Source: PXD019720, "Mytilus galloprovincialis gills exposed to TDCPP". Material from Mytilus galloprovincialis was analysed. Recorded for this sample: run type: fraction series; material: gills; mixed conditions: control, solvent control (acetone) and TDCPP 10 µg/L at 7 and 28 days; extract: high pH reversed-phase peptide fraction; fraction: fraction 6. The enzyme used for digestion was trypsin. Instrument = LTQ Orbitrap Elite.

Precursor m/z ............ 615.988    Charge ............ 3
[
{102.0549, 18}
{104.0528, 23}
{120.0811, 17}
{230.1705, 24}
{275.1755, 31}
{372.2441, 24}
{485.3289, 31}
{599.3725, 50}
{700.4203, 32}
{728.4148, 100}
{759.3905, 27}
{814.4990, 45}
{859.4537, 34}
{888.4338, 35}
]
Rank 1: [TMT6plex]-AALNEMVEFVSHNR (confidence 0.99)
Molecular formula: C77[13C]4H129N22[15N]O24S; Theoretical neutral mass: 1844.9406 Da; Bonds covered: 7 of 13; Source protein: Serine/threonine-protein phosphatase 2A regulatory subunit B (MGAL_10B068260, A0A8B6EUJ4); Protein positions: 402-415; Stretches of unproven order: A1-A2, F9-R14
Interpreted peaks:
ion	m/z
Imm-E	102.0549
Imm-M	104.0528
Imm-F	120.0811
tag ion	230.1705
b2	372.2441
b3	485.3289
b4	599.3725
a5	700.4203
b5	728.4148
y6	759.3905
b6	859.4537
y7	888.4338